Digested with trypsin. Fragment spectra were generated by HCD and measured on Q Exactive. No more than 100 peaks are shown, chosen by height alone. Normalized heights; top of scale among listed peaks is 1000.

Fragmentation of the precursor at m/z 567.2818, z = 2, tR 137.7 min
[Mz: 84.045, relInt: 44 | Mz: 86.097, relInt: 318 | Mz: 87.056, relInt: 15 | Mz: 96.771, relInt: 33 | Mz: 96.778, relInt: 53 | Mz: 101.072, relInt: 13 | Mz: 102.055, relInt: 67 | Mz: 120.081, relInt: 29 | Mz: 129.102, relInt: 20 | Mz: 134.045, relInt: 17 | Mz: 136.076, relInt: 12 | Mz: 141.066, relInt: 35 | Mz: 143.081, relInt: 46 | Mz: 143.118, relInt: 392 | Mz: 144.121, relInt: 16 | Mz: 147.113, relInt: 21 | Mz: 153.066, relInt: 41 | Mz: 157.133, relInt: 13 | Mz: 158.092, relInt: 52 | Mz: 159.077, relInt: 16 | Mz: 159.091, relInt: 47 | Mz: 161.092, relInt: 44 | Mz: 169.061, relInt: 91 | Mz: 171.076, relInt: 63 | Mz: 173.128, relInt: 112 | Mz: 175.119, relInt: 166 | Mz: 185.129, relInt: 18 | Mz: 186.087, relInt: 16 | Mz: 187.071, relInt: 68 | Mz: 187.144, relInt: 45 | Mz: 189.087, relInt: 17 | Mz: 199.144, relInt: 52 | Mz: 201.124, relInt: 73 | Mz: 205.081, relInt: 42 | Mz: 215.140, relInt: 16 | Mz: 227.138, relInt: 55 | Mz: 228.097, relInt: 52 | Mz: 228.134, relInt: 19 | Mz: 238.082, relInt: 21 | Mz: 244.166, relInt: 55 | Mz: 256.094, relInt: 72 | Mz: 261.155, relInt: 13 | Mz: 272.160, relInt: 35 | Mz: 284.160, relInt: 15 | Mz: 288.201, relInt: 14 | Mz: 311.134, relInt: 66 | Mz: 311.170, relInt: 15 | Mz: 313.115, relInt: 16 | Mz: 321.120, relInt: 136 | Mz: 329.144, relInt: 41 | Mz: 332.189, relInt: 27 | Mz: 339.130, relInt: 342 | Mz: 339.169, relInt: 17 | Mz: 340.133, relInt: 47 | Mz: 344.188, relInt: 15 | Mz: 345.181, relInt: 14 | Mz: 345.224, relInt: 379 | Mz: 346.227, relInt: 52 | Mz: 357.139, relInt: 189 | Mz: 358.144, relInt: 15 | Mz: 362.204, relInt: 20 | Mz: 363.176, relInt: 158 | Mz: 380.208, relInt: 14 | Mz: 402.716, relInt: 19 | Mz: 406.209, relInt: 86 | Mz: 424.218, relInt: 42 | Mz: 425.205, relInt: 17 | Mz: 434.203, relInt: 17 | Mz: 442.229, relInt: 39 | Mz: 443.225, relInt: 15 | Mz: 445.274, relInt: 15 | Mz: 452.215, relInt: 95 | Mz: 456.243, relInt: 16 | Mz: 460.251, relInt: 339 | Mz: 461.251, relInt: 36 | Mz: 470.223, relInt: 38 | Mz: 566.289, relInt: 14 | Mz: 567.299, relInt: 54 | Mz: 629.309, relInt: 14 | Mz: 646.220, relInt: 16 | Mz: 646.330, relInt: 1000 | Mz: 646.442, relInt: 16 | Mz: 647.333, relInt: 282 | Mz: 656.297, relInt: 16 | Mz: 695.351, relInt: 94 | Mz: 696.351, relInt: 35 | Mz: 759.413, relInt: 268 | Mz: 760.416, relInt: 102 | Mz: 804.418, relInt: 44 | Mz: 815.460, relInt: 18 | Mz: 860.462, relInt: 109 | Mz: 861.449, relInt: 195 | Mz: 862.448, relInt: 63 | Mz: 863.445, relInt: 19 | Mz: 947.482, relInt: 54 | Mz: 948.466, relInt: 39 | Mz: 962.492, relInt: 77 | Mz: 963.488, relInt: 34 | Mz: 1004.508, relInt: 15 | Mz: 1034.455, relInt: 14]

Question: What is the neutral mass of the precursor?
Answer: Result 1132.549 Da; calc: (m/z − 1.00728) × 2.

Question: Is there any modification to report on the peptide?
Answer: No modifications to list.

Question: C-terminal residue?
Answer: Arginine (R)

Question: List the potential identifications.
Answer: EGSTLWDGIR
Conf.: 99%

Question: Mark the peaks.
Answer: 84.045 -> imm. E-H2O; 86.097 -> imm. L/I; 102.055 -> a1; 158.092 -> y1-NH3; 159.077 -> a2; 159.091 -> imm. W; 161.092 -> int(ST-CO); 169.061 -> b2-H2O; 171.076 -> int(ST-H2O); 175.119 -> y1; 187.071 -> b2; 187.144 -> int(TL-CO); 189.087 -> int(ST); 215.140 -> int(TL); 256.094 -> b3-H2O; 288.201 -> y2; 345.224 -> y3; 346.227 -> y3 isotope; 357.139 -> b4-H2O; 358.144 -> b4-H2O isotope; 380.208 -> y6(2+); 443.225 -> y4-NH3; 460.251 -> y4; 461.251 -> y4 isotope; 470.223 -> b5-H2O; 629.309 -> y5-NH3; 646.330 -> y5; 647.333 -> y5 isotope; 656.297 -> b6-H2O; 759.413 -> y6; 760.416 -> y6 isotope; 860.462 -> y7; 1004.508 -> y9

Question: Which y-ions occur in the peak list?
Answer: y1, y2, y3, y4, y5, y6, y7 and y9.

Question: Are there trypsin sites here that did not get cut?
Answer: Count: 0.